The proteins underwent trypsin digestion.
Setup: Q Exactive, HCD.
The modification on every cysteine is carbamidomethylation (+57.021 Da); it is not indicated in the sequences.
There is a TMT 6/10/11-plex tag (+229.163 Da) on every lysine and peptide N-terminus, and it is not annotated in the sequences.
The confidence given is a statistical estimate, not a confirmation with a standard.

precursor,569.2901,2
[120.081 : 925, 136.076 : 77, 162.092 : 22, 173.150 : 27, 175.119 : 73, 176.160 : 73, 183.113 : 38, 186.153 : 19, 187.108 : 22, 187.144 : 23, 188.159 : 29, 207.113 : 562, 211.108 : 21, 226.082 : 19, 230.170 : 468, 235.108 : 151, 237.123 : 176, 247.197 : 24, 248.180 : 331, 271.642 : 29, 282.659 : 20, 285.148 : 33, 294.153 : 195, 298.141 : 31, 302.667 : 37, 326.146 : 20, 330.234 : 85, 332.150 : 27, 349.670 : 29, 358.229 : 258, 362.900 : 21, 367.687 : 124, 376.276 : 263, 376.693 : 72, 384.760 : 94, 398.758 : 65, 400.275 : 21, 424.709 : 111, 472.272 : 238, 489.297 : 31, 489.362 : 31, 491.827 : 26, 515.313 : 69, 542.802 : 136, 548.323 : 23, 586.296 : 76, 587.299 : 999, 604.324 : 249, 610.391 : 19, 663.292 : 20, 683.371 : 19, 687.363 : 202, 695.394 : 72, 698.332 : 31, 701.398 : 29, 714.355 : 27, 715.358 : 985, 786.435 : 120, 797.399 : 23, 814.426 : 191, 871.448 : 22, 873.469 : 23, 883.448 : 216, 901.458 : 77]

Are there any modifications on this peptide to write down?
No, nothing to report.

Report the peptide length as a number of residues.
8 amino acid residues.

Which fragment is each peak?
237.123 y(2) +FA; 358.229 b(1) +Q; 472.272 b(2) +N; 587.299 b(3) +D; 715.358 b(4) +Q; 814.426 b(5) +V; 901.458 b(6) +S; 698.332 b(4)-NH3; 797.399 b(5)-NH3; 883.448 b(6)-H2O; 330.234 a(1); 687.363 a(4); 786.435 a(5); 873.469 a(6); 187.108 VS internal; 207.113 SF-CO internal; 235.108 SF internal; 120.081 imm F; 230.170 tag ion

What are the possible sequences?
- QNDQVSFA 98%

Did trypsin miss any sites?
None present.

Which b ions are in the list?
b1, b2, b3, b4, b5 and b6.

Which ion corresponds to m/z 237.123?
m/z 237.123 is assigned as y(2), that is, the last 2 residues (FA), charge 1+.